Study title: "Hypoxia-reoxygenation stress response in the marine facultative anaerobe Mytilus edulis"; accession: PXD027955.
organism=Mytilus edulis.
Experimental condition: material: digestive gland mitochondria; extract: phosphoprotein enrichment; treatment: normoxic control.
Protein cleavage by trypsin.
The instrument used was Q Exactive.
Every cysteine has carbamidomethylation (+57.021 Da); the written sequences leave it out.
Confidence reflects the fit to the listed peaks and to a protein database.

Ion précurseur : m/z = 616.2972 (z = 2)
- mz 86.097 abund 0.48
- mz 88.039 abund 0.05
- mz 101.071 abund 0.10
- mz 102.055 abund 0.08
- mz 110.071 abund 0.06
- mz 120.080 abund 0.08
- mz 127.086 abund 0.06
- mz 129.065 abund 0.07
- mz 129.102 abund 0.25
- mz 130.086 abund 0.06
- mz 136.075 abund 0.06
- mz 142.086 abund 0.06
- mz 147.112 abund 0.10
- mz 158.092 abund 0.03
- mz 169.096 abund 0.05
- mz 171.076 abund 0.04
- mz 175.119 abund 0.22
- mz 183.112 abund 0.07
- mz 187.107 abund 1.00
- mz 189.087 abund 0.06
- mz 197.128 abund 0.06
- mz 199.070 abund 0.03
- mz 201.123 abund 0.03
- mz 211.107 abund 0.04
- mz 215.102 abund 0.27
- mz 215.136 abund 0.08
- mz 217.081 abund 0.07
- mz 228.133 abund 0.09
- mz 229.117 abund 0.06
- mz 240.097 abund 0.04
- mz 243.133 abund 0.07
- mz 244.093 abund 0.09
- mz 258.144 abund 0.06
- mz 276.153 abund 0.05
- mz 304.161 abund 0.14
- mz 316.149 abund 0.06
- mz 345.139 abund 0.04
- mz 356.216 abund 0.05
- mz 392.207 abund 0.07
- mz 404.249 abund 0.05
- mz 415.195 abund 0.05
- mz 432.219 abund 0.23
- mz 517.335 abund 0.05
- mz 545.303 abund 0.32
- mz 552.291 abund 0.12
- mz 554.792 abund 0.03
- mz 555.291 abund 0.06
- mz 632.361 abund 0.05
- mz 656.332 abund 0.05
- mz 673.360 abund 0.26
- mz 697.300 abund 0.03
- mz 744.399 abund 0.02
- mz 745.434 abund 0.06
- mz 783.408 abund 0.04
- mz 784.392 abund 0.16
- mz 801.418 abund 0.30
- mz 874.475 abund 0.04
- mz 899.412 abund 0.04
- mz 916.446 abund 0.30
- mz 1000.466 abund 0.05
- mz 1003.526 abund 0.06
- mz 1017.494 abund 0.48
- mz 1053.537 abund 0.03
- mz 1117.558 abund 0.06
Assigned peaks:
mz,ion
175.119,y1 +R
304.161,y2 +E
432.219,y3 +Q
545.303,y4 +L
673.360,y5 +Q
801.418,y6 +Q
916.446,y7 +D
1017.494,y8 +T
215.102,b2 +DV
316.149,b3 +T
158.092,y1-NH3
415.195,y3-NH3
656.332,y5-NH3
783.408,y6-H2O
784.392,y6-NH3
392.207,y6-H2O(2+)
899.412,y7-NH3
1000.466,y8-NH3
88.039,a1
187.107,a2
183.112,VT-H2O internal
189.087,TD-CO internal
199.070,TD-H2O internal
201.123,VT internal
217.081,TD internal
244.093,DQ internal
345.139,TDQ internal
86.097,imm(L/I)
101.071,imm(Q)
102.055,imm(E)
Candidate: DVTDQQLQER
Match confidence: 0.99
Molecular formula: C49H82N16O21 | Monoisotopic mass: 1230.5840 Da | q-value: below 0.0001 | Precursor neutral mass: 1230.580 Da | Order not fixed by the main ion series: D1-V2